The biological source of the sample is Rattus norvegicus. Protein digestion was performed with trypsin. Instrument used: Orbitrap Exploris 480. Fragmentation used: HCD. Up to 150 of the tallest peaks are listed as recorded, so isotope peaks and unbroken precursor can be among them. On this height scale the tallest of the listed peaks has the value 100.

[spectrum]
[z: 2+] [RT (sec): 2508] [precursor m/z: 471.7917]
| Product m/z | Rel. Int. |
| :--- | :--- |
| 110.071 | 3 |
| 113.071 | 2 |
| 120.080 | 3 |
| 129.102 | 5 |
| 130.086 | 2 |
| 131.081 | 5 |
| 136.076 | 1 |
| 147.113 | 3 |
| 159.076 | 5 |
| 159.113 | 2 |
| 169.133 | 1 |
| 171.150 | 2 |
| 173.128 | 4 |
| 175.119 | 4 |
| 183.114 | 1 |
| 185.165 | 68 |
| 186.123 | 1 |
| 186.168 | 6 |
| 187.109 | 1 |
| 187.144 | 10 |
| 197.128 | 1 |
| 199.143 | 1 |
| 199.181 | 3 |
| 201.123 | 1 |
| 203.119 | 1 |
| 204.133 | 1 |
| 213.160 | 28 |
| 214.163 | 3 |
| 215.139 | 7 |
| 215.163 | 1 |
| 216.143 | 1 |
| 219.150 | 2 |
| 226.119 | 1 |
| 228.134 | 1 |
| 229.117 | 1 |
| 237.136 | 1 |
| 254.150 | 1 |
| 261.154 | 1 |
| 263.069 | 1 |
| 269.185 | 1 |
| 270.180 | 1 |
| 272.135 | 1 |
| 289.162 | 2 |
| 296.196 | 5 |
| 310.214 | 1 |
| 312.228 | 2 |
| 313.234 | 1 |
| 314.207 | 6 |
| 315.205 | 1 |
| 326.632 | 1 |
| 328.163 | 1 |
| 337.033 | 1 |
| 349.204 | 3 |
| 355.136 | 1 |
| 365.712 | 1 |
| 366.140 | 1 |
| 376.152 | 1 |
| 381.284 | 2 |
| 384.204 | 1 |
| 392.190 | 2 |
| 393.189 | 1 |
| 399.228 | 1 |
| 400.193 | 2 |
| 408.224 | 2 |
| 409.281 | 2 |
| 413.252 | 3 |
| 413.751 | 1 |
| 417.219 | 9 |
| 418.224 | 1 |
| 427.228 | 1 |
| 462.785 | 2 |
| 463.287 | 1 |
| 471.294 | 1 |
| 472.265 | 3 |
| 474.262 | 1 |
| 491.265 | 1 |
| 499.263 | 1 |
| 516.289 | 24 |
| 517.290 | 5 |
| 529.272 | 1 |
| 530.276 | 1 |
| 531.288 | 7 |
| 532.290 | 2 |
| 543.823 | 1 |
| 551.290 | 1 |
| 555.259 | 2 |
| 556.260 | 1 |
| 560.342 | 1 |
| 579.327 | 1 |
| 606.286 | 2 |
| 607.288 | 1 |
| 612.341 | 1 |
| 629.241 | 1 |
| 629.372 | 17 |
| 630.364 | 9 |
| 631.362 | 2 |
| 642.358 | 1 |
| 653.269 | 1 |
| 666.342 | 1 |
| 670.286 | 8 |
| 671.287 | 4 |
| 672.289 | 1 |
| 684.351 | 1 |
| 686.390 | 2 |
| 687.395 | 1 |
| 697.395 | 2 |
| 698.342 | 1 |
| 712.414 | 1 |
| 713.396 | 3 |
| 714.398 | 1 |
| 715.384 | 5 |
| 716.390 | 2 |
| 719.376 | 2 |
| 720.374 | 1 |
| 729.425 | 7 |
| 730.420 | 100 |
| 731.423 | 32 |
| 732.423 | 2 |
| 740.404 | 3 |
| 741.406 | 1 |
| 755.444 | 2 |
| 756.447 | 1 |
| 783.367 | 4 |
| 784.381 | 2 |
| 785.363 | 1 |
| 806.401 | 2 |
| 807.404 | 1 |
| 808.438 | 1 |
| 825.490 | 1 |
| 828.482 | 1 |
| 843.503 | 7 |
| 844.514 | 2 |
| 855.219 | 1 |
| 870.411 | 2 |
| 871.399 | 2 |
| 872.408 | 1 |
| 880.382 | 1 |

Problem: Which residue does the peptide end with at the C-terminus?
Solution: Arginine, symbol R.

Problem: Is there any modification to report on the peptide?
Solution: No reportable modification.

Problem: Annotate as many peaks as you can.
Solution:
ion	m/z
y1	175.119
a2	185.165
a2 M+1	186.168
int. IT-CO	187.144
int. IT-H2O	197.128
b2	213.160
b2 M+1	214.163
int. IT	215.139
int. IT M+1	216.143
int. VQ	228.134
y2-NH3	272.135
y2	289.162
b3-H2O	296.196
b3	314.207
y6(2+)	365.712
y3-NH3	400.193
b4-H2O	409.281
y7-H2O(2+)	413.252
y7-H2O(2+) M+1	413.751
y3	417.219
y3 M+1	418.224
p-H2O(2+)	462.785
p-H2O(2+) M+1	463.287
y4-NH3	499.263
y4	516.289
y4 M+1	517.290
y5-NH3	612.341
y5	629.372
y6-H2O	712.414
y6-NH3	713.396
y6-NH3 M+1	714.398
y6	730.420
y6 M+1	731.423
y6 M+2	732.423
y7-H2O	825.490
y7	843.503
y7 M+1	844.514

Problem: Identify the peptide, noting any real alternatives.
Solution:
* VITLVQNR [almost certain]
Probably co-isolated: ASLDM[+15.9949]FNK/2 at m/z 471.22, with y1 147.113, b2 159.076, y2 261.154, y3 408.224, y4 555.259, y5 670.286, y6 783.367